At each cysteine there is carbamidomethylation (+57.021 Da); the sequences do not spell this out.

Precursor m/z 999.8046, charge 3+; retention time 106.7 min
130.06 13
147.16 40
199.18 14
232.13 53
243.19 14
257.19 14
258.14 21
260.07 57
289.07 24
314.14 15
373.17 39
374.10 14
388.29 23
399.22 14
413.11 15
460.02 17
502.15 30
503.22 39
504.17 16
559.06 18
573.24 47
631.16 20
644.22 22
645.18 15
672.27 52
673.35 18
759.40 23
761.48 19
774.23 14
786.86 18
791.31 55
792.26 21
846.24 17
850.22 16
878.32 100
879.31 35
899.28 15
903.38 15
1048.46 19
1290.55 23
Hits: {"CVIEAVSSACQSQTSVLEGLSCQDLQK": "high"}
PTMs: only the fixed ones
Theoretical neutral mass: 2996.3889 Da
Mass error: +1.0 ppm
Matched intensity: 80%
Bond coverage: 16 of 26
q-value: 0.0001
Species: Mus musculus
Observed mass: 2996.392 Da
Fragment ions: y1-NH3 = 130.06, y1 = 147.16, a2 = 232.13, y2-H2O = 257.19, y2-NH3 = 258.14, b2 = 260.07, b3 = 373.17, b3 M+1 = 374.10, y3 = 388.29, b4 = 502.15, y4 = 503.22, y4 M+1 = 504.17, b5 = 573.24, y5 = 631.16, b6 = 672.27, b6 M+1 = 673.35, b7 = 759.40, b14^2 = 761.48, y6-NH3 = 774.23, y6 = 791.31, y6 M+1 = 792.26, b8 = 846.24, y7 = 878.32, y7 M+1 = 879.31, b9-H2O = 899.28, y9 = 1048.46, y11 = 1290.55

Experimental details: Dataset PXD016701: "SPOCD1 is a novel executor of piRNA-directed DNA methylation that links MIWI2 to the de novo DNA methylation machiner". This sample is of Mus musculus origin. The peptides result from digestion with trypsin. The peptide ions were fragmented by HCD; the mass spectrometer was Orbitrap Fusion Lumos. Fragment m/z values are accurate only to about 0.5.